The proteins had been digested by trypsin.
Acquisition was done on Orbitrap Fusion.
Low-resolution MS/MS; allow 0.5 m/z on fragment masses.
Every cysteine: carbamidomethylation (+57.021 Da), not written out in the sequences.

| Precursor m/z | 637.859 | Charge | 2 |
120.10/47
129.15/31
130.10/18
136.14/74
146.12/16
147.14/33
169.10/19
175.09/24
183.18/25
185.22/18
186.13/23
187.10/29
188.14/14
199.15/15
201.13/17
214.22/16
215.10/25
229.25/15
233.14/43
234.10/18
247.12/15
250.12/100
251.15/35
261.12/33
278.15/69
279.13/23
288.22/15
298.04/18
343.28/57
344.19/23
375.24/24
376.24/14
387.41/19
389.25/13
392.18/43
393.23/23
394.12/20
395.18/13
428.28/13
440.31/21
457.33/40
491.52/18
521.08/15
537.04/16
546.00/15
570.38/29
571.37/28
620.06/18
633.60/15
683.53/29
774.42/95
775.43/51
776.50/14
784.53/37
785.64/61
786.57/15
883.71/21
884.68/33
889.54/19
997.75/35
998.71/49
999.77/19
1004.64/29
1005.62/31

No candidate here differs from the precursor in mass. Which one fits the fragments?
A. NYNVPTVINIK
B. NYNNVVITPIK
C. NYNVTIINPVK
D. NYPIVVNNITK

C

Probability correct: 0.99
Peak annotations: 129.15: y1-H2O, 136.14: imm. Y, 147.14: y1, 250.12: a2, 261.12: b2-NH3, 278.15: b2, 343.28: y3, 375.24: b3-NH3, 392.18: b3, 440.31: y4-NH3, 457.33: y4, 570.38: y5, 683.53: y6, 784.53: y7, 883.71: y8, 997.75: y9